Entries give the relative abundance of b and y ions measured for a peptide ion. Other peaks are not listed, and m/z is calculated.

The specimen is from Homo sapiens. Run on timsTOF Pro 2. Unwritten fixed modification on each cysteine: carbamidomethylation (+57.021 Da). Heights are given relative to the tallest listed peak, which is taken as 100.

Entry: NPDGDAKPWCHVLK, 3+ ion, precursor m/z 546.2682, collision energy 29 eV
-----
(359.265 | 66) y3
(398.185 | 14) b8++
(421.721 | 24) y6++
(470.247 | 83) y7++
(496.324 | 70) y4
(499.178 | 12) b5
(534.295 | 51) y8++
(569.813 | 55) y9++
(570.215 | 60) b6
(639.770 | 24) b11++
(655.837 | 86) y11++
(656.355 | 70) y5
(689.304 | 42) b12++
(698.310 | 16) b7
(713.351 | 55) y12++
(761.877 | 56) y13++
(795.363 | 13) b8
(842.434 | 37) y6
(939.487 | 100) y7
(1067.582 | 14) y8
-----

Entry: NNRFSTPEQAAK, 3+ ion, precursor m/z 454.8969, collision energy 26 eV
-----
(147.113 | 100) y1
(322.174 | 68) y6++
(385.194 | 29) b3
(417.246 | 30) y4
(532.263 | 31) b4
(567.799 | 39) y10++
(573.270 | 20) b10++
(619.295 | 38) b5
(624.820 | 68) y11++
(643.341 | 18) y6
(720.342 | 11) b6
-----

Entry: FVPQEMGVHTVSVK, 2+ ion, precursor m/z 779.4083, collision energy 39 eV
-----
(247.144 | 49) b2
(432.282 | 100) y4
(533.329 | 66) y5
(670.388 | 18) y6
(826.478 | 14) y8
(1086.561 | 60) y10
(1311.673 | 30) y12
(1312.635 | 27) b12
-----

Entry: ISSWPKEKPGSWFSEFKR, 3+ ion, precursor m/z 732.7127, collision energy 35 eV
-----
(407.216 | 80) y6++
(500.256 | 33) y7++
(571.287 | 61) b5
(572.283 | 49) y9++
(666.357 | 100) y5
(684.857 | 70) y11++
(809.407 | 51) b14++
(813.425 | 58) y6
(999.505 | 39) y7
(1042.023 | 77) y17++
(1086.537 | 33) y8
-----

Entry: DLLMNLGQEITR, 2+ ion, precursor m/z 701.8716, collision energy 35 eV
-----
(229.118 | 76) b2
(276.167 | 89) y2
(342.202 | 35) b3
(473.243 | 56) b4
(518.293 | 62) y4
(703.373 | 39) y6
(757.391 | 15) b7
(816.457 | 15) y7
(930.500 | 68) y8
(1061.541 | 94) y9
(1127.577 | 20) b10
(1174.625 | 100) y10
-----